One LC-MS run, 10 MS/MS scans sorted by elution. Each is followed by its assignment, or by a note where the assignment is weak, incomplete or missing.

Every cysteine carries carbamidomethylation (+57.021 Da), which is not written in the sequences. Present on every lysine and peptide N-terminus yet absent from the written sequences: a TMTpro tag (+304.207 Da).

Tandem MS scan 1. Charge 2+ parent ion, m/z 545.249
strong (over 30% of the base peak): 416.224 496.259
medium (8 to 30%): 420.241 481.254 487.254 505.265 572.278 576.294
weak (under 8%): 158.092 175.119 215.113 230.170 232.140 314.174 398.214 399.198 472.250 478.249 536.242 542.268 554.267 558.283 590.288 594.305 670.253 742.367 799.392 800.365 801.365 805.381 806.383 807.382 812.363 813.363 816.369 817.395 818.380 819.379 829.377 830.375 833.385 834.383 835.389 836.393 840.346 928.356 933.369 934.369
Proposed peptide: DSS[+79.9663]PSGR
Probability correct: 90%
Next best: DS[+79.9663]SPSGR (confidence 5%)
Matched intensity: 59%
Backbone bonds with an ion: 4 of 6
Protein match: Putative RNA-binding protein 15B (RBM15B, Q8NDT2)
Residues: 8-14
Measured neutral mass: 1088.483 Da
Annotated peaks (first sequence):
175.12,y1
232.14,y2
416.22,y4
670.25,y6
420.24,b1
158.09,y1-NH3
215.11,y2-NH3
398.21,y4-H2O
399.20,y4-NH3
572.28,y6-H3PO4
576.29,b3-H3PO4
840.35,b5-H2O
817.40,b6-H3PO4
496.26,p-H3PO4++
536.24,p-H2O++

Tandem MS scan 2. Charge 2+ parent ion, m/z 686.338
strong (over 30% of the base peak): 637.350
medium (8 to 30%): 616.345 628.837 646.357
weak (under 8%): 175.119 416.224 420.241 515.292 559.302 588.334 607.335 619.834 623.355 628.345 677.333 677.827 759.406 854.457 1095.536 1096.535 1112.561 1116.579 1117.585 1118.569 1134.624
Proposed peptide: DRNS[+79.9663]VGPSR
Probability correct: 99%
Matched intensity: 66%
Backbone bonds with an ion: 4 of 8
Protein match: DnaJ homolog subfamily B member 4 (DNAJB4, Q9UDY4)
Residues: 145-153
Measured neutral mass: 1370.661 Da
Annotated peaks:
175.12,y1
416.22,y4
515.29,y5
420.24,b1
854.46,y8-H3PO4
759.41,b4-H3PO4
637.35,p-H3PO4++
677.33,p-H2O++
677.83,p-NH3++

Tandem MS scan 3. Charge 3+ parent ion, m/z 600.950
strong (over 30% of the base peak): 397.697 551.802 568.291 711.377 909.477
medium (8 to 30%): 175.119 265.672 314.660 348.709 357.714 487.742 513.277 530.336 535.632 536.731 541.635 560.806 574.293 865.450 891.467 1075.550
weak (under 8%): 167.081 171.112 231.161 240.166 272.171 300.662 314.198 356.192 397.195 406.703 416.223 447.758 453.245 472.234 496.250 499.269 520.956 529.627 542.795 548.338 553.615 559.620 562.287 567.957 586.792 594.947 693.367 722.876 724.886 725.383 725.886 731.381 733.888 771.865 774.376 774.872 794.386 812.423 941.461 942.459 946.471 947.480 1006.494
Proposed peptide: RS[+79.9663]PS[+79.9663]PTPTPGPSR
Probability correct: 99%
Matched intensity: 56%
Backbone bonds with an ion: 8 of 12
Protein match: Histone H3-like centromeric protein A (CENPA, P49450)
Residues: 16-28
Measured neutral mass: 1799.828 Da
Annotated peaks:
175.12,y1
416.22,y4
513.28,y5
711.38,y7
356.19,y7++
812.42,y8
909.48,y9
231.16,b1++
314.66,b2++
496.25,y5-NH3
693.37,y7-H2O
891.47,y9-H2O
1075.55,y11-H3PO4
530.34,b2-H3PO4
265.67,b2-H3PO4++
314.20,b3-H3PO4++
794.39,b4-H3PO4
397.70,b4-H3PO4++
536.73,b6-H2O++
568.29,p-H3PO4+++
594.95,p-H2O+++

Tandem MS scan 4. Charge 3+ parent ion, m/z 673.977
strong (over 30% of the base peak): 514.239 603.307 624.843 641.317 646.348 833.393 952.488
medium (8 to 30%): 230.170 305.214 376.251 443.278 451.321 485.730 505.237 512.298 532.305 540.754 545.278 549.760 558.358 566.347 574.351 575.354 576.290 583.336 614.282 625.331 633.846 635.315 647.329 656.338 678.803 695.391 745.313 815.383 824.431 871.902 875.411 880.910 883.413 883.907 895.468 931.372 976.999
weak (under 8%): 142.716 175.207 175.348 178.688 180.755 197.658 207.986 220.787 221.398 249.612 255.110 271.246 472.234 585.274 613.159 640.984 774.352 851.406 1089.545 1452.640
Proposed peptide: ASS[+79.9663]DADHGAEEDK
Probability correct: 55%
Next best: AS[+79.9663]SDADHGAEEDK (confidence 40%)
Protein match: Protein Aster-A (GRAMD1A, Q96CP6)
Residues: 283-295
Measured neutral mass: 2018.909 Da
Annotated peaks (first sequence):
451.32,y1
566.35,y2
695.39,y3
824.43,y4
895.47,y5
952.49,y6
1089.55,y7
545.28,y7++
376.25,b1
745.31,b4
931.37,b6
532.31,b3-H3PO4
647.33,b4-H3PO4
833.39,b6-H3PO4
485.73,b7-H3PO4++
514.24,b8-H3PO4++
549.76,b9-H3PO4++
614.28,b10-H3PO4++
678.80,b11-H3PO4++
641.32,p-H3PO4+++
305.21,cleaved tag

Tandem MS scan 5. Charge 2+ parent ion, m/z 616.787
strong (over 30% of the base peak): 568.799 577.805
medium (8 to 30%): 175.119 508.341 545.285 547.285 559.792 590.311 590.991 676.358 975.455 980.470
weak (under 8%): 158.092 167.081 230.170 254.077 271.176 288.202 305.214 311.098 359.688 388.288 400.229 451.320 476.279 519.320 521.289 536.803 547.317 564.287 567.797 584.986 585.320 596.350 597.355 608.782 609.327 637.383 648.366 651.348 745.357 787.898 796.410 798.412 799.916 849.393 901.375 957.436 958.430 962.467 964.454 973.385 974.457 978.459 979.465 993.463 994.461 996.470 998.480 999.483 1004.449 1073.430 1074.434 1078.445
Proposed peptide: SES[+79.9663]PCLR
Probability correct: 90%
Matched intensity: 16%
Backbone bonds with an ion: 4 of 6
Protein match: DNA-binding protein SATB2 (SATB2, Q9UPW6)
Residues: 5-11
Measured neutral mass: 1231.559 Da
Annotated peaks:
175.12,y1
288.20,y2
545.29,y4
521.29,b2
158.09,y1-NH3
271.18,y2-NH3
590.31,b3-H3PO4
567.80,p-H3PO4++
305.21,cleaved tag

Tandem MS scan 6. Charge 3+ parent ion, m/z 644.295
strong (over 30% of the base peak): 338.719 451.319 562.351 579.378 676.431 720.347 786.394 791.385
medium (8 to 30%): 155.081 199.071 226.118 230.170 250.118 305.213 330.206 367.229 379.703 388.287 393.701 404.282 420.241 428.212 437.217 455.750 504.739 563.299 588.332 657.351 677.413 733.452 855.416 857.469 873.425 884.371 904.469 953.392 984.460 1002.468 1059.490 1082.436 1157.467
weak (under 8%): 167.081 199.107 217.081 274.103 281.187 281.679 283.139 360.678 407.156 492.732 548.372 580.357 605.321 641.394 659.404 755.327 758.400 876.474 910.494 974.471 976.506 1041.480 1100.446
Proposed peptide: VS[+79.9663]DS[+79.9663]ESEGPQK
Probability correct: 95%
Matched intensity: 50%
Backbone bonds with an ion: 5 of 10
Protein match: Protein IWS1 homolog (IWS1, Q96ST2)
Residues: 299-309
Measured neutral mass: 1929.863 Da
Annotated peaks:
451.32,y1
579.38,y2
676.43,y3
338.72,y3++
733.45,y4
367.23,y4++
404.28,b1
562.35,y2-NH3
281.68,y2-NH3++
659.40,y3-NH3
330.21,y3-NH3++
588.33,b3-H3PO4
755.33,b4-H3PO4
884.37,b5-H3PO4
1100.45,b7-H3PO4
1157.47,b8-H3PO4
155.08,internal GP
199.07,internal ES-H2O
217.08,internal ES
226.12,internal PQ
274.10,internal SEG
283.14,internal GPQ
305.21,cleaved tag

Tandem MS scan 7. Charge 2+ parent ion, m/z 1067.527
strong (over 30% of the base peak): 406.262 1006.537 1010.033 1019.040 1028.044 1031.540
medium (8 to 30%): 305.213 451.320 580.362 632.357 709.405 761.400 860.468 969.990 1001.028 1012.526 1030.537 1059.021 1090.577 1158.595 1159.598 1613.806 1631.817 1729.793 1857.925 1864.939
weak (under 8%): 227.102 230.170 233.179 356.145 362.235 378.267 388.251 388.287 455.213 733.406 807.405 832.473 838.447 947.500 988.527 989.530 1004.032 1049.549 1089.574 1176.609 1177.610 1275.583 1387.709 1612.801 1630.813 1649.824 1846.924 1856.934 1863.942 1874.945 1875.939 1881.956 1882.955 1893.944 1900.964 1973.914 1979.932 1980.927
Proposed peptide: TPEEVST[+79.9663]PAEEEK
Probability correct: 99%
Matched intensity: 46%
Backbone bonds with an ion: 10 of 12
Protein match: Ankyrin-2 (ANK2, Q01484)
Residues: 3797-3809
Measured neutral mass: 2133.039 Da
Annotated peaks:
451.32,y1
580.36,y2
709.41,y3
838.45,y4
1006.54,y6
406.26,b1
632.36,b3
761.40,b4
860.47,b5
947.50,b6
988.53,y6-H2O
1089.57,y7-H3PO4
1176.61,y8-H3PO4
1630.81,y12-H3PO4
1030.54,b7-H3PO4
378.27,a1
733.41,a4
832.47,a5
1059.02,p-NH3++
356.15,internal PEE
455.21,internal PEEV
305.21,cleaved tag
989.53,y6-H2O M+1
1031.54,b7-H3PO4 M+1
1090.58,y7-H3PO4 M+1
1177.61,y8-H3PO4 M+1

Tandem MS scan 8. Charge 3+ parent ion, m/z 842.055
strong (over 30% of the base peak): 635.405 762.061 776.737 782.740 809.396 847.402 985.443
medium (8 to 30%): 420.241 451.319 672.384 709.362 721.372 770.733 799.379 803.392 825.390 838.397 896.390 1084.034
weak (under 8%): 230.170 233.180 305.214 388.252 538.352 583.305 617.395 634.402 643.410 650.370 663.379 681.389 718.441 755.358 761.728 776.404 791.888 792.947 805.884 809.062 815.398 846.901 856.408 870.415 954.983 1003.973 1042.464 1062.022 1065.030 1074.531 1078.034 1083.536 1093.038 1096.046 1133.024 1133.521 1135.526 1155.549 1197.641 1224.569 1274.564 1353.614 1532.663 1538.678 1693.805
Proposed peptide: DYSEADGLS[+79.9663]ERTT[+79.9663]PSK
Probability correct: 85%
Next best: DYSEADGLSERT[+79.9663]T[+79.9663]PSK (confidence 10%)
Matched intensity: 41%
Backbone bonds with an ion: 10 of 15
Protein match: Band 4.1-like protein 1 (EPB41L1, Q9H4G0)
Residues: 67-82
Measured neutral mass: 2523.143 Da
Annotated peaks (first sequence):
451.32,y1
538.35,y2
635.41,y3
420.24,b1
583.31,b2
799.38,b4
870.42,b5
985.44,b6
1042.46,b7
1155.55,b8
617.40,y3-H2O
718.44,y4-H3PO4
721.37,y10-H3PO4++
1003.97,y15-H3PO4++
1224.57,b9-H3PO4
1353.61,b10-H3PO4
755.36,b11-H3PO4++
805.88,b12-H3PO4++
896.39,b13-H3PO4++
809.40,p-H3PO4+++
305.21,cleaved tag

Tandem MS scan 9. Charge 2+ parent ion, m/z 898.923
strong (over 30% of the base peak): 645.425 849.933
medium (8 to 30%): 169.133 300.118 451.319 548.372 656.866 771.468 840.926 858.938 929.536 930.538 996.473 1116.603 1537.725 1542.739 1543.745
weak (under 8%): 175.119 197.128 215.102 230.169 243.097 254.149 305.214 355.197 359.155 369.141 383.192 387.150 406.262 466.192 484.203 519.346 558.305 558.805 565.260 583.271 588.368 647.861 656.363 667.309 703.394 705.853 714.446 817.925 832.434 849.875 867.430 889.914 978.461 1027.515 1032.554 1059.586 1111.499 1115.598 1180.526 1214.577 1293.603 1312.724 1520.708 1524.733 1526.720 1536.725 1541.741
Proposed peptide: TLS[+79.9663]DESIYNSQR
Probability correct: 99%
Matched intensity: 33%
Backbone bonds with an ion: 7 of 11
Protein match: Signal-induced proliferation-associated 1-like protein 1 (SIPA1L1, O43166)
Residues: 1583-1594
Measured neutral mass: 1795.831 Da
Annotated peaks:
175.12,y1
667.31,y5
867.43,y7
996.47,y8
1111.50,y9
406.26,b1
519.35,b2
978.46,y8-H2O
1180.53,y10-H3PO4
588.37,b3-H3PO4
703.39,b4-H3PO4
832.43,b5-H3PO4
1032.55,b7-H3PO4
849.93,p-H3PO4++
889.91,p-H2O++
305.21,cleaved tag

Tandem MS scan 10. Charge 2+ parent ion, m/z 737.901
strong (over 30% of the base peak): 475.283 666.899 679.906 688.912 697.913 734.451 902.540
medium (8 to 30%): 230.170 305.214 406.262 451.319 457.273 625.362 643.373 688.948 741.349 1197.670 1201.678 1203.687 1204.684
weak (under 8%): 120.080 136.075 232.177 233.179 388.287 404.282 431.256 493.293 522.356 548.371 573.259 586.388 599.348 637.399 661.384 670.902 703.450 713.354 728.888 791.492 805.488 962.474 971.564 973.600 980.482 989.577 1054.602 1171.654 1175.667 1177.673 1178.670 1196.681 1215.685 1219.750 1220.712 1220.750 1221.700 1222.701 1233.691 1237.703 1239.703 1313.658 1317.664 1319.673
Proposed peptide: TS[+79.9663]PAPWK
Probability correct: 99%
Matched intensity: 44%
Backbone bonds with an ion: 6 of 6
Protein match: Serine/arginine repetitive matrix protein 2 (SRRM2, Q9UQ35)
Residues: 1856-1862
Measured neutral mass: 1473.787 Da
Annotated peaks:
451.32,y1
637.40,y2
734.45,y3
805.49,y4
902.54,y5
406.26,b1
573.26,b2
741.35,b4
971.56,y6-H3PO4
475.28,b2-H3PO4
643.37,b4-H3PO4
713.35,a4
688.91,p-H3PO4++
728.89,p-H2O++
305.21,cleaved tag

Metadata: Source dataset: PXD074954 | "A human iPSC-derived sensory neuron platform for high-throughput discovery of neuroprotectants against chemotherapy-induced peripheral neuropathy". The sample is from Homo sapiens. The study builds a human iPSC-derived sensory neuron model of paclitaxel-induced axon degeneration and screens kinase inhibitors for neuroprotection, identifying STE20 kinases (MAP4K4, MINK1, TNIK) as targets. This dataset holds the 24 high-pH reversed-phase fractions of one TMTpro 18plex phosphoproteome multiplex, in which the compared conditions are mixed within each run. Sample details: run type: fraction series; extract: Fe-NTA phosphopeptide enrichment; fraction: 7. Enzyme used for proteolysis: trypsin. Fragmentation was carried out by HCD, with Orbitrap Ascend as the instrument.